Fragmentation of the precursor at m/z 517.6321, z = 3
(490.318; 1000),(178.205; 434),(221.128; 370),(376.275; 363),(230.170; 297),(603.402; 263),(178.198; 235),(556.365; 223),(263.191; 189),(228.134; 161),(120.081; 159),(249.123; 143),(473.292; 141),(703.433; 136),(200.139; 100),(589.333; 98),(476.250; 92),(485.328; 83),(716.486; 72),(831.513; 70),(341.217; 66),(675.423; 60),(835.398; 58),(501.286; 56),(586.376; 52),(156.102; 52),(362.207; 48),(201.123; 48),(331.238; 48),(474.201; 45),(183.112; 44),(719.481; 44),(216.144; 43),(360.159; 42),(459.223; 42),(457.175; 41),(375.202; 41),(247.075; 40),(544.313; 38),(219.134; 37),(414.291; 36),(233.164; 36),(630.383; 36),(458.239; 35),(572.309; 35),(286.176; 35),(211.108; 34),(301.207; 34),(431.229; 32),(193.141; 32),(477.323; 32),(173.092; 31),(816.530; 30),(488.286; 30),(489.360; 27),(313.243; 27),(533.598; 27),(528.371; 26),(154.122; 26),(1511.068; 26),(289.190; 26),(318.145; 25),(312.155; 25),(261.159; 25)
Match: TFLNLMDLLNK[TMT6plex] - 99%
Mods: a TMT 6/10/11-plex tag on K11 | Formula: C68[13C]4H120N15[15N]O19S | Mass error: +0.2 ppm | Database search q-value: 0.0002 | Protein match: Cytochrome P450 2C44 (Cyp2c23, E9Q5K4) | Protein positions: 197-207 | Observed mass: 1549.874 Da | Order not shown by the fragments: T1-F2
Fragment matches: imm. F = 120.081, int(LN-CO) = 200.139, a2 = 221.128, int(LN) = 228.134, intact tag = 230.170, int(FL-CO) = 233.164, int(MD) = 247.075, b2 = 249.123, int(FL) = 261.159, int(LNL) = 341.217, int(LMD) = 360.159, b3 = 362.207, int(FLN) = 375.202, y1 = 376.275, b4-H2O = 458.239, b4-NH3 = 459.223, y2-NH3 = 473.292, int(NLMD) = 474.201, b4 = 476.250, int(FLNL) = 488.286, y2 = 490.318, b5-NH3 = 572.309, y3-NH3 = 586.376, b5 = 589.333, y3 = 603.402, y4 = 716.486, y5 = 831.513, b7 = 835.398

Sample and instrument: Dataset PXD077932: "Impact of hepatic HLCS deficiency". The sample comes from Mus musculus. Sample conditions: run type: fraction series; material: liver; genotype: Hlcs floxed; time: 24 h fasted; tmt mix: eGFP-injected control and iCre-injected Hlcs liver knockout; fraction: 24. Proteolysis: trypsin. MS instrument: Orbitrap Fusion Lumos | fragmentation: HCD.